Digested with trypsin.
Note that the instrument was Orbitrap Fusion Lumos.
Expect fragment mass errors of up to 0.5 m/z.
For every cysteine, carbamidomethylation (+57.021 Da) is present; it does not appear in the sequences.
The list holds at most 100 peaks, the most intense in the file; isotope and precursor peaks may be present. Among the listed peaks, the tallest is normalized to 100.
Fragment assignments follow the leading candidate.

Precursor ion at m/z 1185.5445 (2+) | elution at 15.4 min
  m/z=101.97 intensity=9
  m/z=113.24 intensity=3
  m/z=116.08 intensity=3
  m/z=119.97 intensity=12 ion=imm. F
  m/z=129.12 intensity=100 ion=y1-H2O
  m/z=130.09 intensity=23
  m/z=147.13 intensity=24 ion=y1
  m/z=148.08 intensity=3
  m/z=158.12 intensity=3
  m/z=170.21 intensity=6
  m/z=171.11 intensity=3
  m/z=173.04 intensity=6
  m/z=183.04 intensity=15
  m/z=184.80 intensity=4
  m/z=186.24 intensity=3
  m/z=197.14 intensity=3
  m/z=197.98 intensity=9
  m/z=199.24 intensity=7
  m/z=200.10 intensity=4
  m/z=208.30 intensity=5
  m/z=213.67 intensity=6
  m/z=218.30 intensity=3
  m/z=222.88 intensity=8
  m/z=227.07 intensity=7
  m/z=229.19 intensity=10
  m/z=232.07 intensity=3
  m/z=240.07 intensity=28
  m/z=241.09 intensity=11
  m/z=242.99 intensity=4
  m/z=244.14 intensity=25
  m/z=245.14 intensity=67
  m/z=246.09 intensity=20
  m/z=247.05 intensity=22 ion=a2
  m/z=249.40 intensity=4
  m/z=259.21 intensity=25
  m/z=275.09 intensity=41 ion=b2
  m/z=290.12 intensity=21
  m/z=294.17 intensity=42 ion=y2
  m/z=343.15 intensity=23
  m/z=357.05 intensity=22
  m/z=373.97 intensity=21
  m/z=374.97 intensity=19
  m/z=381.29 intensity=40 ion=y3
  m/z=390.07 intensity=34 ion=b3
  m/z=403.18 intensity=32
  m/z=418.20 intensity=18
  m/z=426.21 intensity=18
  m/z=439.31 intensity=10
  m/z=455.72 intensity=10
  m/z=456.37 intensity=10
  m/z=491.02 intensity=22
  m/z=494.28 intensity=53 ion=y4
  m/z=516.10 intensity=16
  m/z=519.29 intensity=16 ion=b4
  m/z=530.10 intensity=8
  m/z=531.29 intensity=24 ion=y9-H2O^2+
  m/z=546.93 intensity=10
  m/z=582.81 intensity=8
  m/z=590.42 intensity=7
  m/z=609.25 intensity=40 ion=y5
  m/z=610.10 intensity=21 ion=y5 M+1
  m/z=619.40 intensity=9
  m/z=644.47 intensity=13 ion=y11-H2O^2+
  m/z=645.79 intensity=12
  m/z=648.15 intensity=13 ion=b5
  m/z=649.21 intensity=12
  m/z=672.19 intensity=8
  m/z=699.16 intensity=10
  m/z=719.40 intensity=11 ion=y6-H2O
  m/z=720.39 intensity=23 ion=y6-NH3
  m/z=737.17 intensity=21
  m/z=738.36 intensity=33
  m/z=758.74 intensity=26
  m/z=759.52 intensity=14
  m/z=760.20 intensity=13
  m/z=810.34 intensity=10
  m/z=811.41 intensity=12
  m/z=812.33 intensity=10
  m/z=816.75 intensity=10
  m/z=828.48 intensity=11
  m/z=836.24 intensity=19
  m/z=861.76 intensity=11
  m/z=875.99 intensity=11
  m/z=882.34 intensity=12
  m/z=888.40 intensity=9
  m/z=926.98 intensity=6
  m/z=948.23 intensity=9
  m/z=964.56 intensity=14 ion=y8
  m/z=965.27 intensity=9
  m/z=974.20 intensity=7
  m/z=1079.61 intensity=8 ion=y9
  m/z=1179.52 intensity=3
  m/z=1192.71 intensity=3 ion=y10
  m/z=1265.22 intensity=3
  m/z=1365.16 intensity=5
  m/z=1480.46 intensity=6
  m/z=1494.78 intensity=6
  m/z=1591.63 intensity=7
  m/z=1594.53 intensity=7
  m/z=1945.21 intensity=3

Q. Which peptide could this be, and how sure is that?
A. (pyro)-QYDEEKCELLDQVQDLSFK
Confidence: 99%

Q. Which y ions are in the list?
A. y1, y2, y3, y4, y5, y8, y9 and y10.

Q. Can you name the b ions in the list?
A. b2, b3, b4 and b5.

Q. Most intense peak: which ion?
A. The peak at m/z 129.12 is y1-H2O: the last residue (K), charge 1+ after loss of water.

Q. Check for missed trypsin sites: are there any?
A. Cleavage was missed after K6, for a total of 1.